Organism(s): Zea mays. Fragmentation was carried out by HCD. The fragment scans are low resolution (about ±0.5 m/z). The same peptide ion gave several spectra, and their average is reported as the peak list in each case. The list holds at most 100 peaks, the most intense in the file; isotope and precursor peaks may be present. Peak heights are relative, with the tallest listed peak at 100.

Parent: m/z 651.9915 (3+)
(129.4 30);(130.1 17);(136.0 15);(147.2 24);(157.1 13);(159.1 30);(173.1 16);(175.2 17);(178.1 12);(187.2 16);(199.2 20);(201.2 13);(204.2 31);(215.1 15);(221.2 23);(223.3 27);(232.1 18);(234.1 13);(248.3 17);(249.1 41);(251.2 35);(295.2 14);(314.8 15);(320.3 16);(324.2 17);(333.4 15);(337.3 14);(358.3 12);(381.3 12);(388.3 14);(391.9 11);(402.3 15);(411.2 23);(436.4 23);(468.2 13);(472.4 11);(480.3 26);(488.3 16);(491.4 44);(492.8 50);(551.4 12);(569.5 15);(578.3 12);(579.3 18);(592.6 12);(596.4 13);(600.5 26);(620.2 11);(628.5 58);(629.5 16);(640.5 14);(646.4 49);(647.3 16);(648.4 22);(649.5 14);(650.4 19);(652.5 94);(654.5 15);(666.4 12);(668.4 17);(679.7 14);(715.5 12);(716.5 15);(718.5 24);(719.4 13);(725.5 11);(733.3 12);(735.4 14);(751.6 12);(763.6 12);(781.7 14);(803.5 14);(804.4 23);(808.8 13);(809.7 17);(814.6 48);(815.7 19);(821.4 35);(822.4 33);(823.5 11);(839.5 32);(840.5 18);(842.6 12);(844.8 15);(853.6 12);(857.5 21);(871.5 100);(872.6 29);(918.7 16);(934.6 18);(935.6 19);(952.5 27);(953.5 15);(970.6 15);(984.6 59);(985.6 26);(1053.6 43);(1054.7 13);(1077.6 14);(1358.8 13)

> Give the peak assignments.
147.2 y1+; 159.1 imm. W; 187.2 y2-NH3+; 204.2 y2+; 249.1 b4++ or b2-NH3+; 320.3 b3-NH3+; 337.3 b3+; 436.4 y8++; 480.3 b4-NH3+; 491.4 y5+; 492.8 y9++; 578.3 b5-H2O+; 579.3 b5-NH3+; 596.4 b5+; 628.5 y6+; 629.5 y6+ iso1; 646.4 precursor-H2O+++; 666.4 b6-NH3+; 809.7 y15++; 814.6 y7+; 815.7 y7+ iso1; 839.5 b8-H2O+; 840.5 b8-H2O+ iso1; 857.5 b8+; 871.5 y8+; 872.6 y8+ iso1; 970.6 b9+; 984.6 y9+; 985.6 y9+ iso1; 1358.8 y13+

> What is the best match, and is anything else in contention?
QHAC[+57.0215]VSSSIIGWHSTVGK, near certain

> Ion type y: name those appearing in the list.
y1, y2, y5, y6, y7, y8, y9, y13 and y15.

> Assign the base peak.
The signal at m/z 871.5 corresponds to y8+, namely the last 8 residues (GWHSTVGK), charge 1+.

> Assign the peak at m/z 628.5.
That peak, m/z 628.5, is y6+: the last 6 residues (HSTVGK), charge 1+.

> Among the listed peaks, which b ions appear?
b3, b5, b8 and b9.